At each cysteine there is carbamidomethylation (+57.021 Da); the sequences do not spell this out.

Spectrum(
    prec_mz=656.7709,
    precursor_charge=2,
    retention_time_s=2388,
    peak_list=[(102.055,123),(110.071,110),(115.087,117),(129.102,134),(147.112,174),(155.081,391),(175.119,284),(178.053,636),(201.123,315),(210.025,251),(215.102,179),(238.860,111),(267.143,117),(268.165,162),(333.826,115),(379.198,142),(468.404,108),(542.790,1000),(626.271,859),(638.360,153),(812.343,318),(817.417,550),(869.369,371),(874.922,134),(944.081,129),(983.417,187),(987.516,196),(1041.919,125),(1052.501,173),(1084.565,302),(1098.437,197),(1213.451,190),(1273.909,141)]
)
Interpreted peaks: y1 at 175.119, y5 at 626.271, y6 at 812.343, y7 at 869.369, y8 at 983.417, y9 at 1098.437, y10 at 1213.451, b2 at 215.102
Suggested sequence: VDDNGWGCAYR
How sure: 0.99
Chemical formula: C55H77N17O19S | Monoisotopic mass: 1311.5302 Da | Error: -2.3 ppm | Matched intensity: 30% | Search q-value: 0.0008 | Observed mass: 1311.527 Da | Residues the ladder does not order: G7-Y10

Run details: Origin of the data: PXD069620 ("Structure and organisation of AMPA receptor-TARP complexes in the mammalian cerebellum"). Species: Sus scrofa domesticus. The sample: material: cerebellar synaptosome AMPA receptor complexes; treatment: GluA4 nanobody (Nb74) pull-down. Digest: trypsin. Instrument: Q Exactive Plus (fragmentation by HCD).